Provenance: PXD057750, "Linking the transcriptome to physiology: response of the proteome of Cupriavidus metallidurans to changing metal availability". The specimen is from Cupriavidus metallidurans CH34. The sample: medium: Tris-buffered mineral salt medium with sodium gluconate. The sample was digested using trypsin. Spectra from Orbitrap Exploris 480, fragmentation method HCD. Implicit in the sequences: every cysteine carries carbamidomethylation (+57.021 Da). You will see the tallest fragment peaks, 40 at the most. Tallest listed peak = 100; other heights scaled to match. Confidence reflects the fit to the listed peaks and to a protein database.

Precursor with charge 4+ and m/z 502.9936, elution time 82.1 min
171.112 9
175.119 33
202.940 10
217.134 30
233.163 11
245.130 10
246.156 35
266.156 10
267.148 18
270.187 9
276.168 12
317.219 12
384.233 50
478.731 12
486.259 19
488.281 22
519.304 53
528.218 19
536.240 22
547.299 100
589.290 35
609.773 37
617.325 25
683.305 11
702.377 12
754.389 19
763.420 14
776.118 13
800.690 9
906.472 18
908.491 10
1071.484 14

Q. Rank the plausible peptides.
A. RLNYPFFDSDHELEAR [very strong, 99%]

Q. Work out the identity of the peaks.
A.
y1: 175.119
y2: 246.156
y4: 488.281
y5: 617.325
y6: 754.389
y8^2: 478.731
y9: 1071.484
y9^2: 536.240
y10^2: 609.773
y11^2: 683.305
b2: 270.187
b3: 384.233
b4: 547.299
a4: 519.304
int(PF-CO): 217.134
int(PF): 245.130

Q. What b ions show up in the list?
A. b2, b3 and b4.

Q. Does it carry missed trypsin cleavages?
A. Cleavage was missed after R1, for a total of 1.

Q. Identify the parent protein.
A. Shikimate kinase (aroK, Q1LI87), residues 58 to 73.

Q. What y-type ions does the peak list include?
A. y1, y2, y4, y5, y6, y8, y9, y10 and y11.